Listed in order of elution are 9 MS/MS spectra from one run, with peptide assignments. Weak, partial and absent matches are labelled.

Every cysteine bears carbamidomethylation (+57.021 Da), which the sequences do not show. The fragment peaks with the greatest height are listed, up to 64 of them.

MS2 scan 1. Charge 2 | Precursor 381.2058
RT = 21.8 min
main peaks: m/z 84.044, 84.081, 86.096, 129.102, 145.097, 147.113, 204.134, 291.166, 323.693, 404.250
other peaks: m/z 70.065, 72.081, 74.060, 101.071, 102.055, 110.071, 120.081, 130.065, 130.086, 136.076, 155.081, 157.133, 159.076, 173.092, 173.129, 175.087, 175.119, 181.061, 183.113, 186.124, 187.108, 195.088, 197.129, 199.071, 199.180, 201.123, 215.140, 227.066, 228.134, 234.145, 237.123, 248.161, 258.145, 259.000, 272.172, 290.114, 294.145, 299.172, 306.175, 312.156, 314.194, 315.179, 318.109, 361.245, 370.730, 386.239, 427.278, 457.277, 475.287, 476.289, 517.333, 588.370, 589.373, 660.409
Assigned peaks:
- 147.11: y1 +K
- 204.13: y2 +G
- 291.17: y3 +S
- 404.25: y4 +L
- 517.33: y5 +I
- 129.10: y1-18
- 130.09: y1-17
- 186.12: y2-18
- 187.11: y2-17
- 386.24: y4-18
- 227.07: b2-18
- 102.06: a1
- 258.15: int LSG
- 84.04: immonium E-18
- 84.08: immonium K-17
- 86.10: immonium L/I
Sequences that fit:
1. EDILSGK [probable]
Precursor error: +0.5 ppm
Bonds covered: 5 of 6

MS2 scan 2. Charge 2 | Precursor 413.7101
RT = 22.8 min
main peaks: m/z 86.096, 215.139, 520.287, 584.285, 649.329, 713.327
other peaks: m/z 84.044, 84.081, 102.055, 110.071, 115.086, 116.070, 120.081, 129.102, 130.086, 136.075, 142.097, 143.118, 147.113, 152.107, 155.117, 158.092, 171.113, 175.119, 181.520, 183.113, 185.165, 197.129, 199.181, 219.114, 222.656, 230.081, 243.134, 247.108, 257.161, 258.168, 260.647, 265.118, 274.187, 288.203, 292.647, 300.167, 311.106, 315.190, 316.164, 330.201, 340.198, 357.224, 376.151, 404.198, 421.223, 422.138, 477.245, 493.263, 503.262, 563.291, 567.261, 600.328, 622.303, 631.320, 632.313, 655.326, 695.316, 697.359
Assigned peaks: no assignments
Sequences that fit: unknown

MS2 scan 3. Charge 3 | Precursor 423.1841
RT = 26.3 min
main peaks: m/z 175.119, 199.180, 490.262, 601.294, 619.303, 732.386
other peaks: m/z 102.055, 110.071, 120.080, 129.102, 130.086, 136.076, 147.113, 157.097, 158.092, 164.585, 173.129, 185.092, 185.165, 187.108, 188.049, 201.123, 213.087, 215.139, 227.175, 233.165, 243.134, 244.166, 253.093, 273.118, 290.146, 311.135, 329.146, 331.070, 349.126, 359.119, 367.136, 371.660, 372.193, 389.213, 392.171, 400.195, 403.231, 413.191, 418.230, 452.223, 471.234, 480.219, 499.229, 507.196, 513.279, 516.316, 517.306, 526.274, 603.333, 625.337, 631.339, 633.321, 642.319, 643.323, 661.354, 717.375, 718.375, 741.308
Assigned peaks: no assignments
Sequences that fit: no reliable match

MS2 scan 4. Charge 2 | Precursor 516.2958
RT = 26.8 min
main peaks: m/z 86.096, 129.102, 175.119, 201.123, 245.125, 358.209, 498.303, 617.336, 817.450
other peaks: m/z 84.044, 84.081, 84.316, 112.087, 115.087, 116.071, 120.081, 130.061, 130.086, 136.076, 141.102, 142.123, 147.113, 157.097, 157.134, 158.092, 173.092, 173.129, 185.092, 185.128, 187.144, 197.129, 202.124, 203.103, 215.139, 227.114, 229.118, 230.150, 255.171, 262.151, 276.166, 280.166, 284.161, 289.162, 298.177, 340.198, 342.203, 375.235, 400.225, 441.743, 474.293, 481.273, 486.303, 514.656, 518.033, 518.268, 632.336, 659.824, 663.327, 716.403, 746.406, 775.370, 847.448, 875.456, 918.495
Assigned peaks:
- 175.12: y1 +R
- 289.16: y2 +N
- 617.34: y5 +TNI
- 716.40: y6 +V
- 817.45: y7 +T
- 918.50: y8 +T
- 215.14: b2 +LT
- 158.09: y1-17
- 400.23: y7-18^2+
- 197.13: b2-18
- 298.18: b3-18
- 187.14: a2
- 86.10: immonium L/I
- 112.09: immonium R-17
Sequences that fit:
1. LTTVTNINR [probable]
Precursor error: -0.1 ppm
Bonds covered: 6 of 8

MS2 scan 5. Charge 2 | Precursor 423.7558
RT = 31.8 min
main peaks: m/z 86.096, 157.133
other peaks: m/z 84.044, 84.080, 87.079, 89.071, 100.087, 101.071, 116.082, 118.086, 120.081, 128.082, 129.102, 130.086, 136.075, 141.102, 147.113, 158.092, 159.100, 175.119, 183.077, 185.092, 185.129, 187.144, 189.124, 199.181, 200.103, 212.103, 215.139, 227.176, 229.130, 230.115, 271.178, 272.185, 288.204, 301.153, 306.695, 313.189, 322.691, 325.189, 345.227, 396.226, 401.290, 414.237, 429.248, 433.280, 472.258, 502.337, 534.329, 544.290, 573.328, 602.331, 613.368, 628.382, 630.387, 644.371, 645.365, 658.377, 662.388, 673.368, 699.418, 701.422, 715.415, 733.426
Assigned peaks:
- 147.11: y1 +K
- 433.28: y4 +KAS
- 230.12: b2 +TQ
- 414.24: b4 +LA
- 613.37: b6 +KA
- 129.10: y1-18
- 130.09: y1-17
- 212.10: b2-18
- 325.19: b3-18
- 396.23: b4-18
- 271.18: int AKA
- 313.19: int QLA
- 84.04: immonium Q-17
- 84.08: immonium K-17
- 86.10: immonium L/I
- 101.07: immonium Q
Sequences that fit:
1. TQLAKASK [outside chance]
2. ITGSSLIR [outside chance]
More than one peptide fits the precursor and some of the fragments.

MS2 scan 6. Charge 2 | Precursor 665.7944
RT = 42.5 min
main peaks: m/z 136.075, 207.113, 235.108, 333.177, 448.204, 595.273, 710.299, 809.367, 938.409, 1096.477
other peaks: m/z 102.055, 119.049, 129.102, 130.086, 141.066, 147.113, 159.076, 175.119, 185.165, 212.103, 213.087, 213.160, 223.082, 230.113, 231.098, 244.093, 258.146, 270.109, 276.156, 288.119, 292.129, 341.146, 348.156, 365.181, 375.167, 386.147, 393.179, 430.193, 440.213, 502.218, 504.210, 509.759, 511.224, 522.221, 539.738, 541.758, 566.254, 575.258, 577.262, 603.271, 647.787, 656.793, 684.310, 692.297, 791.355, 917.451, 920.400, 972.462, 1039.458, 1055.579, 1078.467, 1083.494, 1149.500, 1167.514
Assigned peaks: no assignments
Sequences that fit: no peptide assigned

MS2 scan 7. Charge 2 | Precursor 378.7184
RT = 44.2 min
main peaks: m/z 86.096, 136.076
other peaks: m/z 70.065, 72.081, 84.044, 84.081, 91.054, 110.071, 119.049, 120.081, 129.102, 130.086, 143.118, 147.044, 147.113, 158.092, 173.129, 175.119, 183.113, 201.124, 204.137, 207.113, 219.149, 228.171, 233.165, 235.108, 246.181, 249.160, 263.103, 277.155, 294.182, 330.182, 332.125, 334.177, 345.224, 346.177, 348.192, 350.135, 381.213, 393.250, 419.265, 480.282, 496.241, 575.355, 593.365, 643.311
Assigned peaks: no assignments
Sequences that fit: not identified

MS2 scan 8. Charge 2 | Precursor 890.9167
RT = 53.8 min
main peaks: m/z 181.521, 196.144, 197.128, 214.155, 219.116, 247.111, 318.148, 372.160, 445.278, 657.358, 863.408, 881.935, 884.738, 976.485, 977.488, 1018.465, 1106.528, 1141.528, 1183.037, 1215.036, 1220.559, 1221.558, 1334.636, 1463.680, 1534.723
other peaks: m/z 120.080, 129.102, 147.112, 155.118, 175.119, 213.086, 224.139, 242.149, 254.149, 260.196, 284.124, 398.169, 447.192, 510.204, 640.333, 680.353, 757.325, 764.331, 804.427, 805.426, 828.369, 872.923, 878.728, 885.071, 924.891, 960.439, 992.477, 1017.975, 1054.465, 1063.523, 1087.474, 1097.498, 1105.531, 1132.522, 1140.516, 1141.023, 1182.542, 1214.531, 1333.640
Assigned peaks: no assignments
Sequences that fit: not identified

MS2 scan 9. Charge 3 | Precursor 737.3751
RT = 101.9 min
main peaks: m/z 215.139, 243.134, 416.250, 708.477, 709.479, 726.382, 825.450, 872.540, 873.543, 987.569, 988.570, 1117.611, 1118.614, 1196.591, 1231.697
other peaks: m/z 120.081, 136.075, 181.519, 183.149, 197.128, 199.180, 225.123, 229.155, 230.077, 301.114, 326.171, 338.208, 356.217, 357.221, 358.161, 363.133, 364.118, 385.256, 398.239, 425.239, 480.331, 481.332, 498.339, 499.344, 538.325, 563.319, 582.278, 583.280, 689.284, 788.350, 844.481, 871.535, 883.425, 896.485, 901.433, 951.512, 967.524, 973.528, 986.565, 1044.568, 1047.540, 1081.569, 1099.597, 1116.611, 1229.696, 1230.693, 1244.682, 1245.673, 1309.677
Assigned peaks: no assignments
Sequences that fit: none found
Part of the spectrum fits: ELLEDYPLLRPL (2+, m/z 735.91): y2 229.16, b2 243.13, b3 356.22, y3 385.26, y4 498.34, y6 708.48, y7 871.54, y8 986.57

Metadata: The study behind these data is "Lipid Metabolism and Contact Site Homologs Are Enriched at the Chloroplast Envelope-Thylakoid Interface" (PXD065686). Species of origin: Lathyrus oleraceus. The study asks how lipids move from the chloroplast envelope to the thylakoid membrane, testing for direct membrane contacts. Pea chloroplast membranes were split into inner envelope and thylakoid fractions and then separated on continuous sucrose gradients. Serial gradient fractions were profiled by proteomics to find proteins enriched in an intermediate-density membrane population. Sample conditions: material: chloroplast membrane fraction; extract: sucrose gradient membrane fraction, in-gel tryptic digest. enzyme=trypsin. The experiment used Orbitrap Eclipse as its mass spectrometer.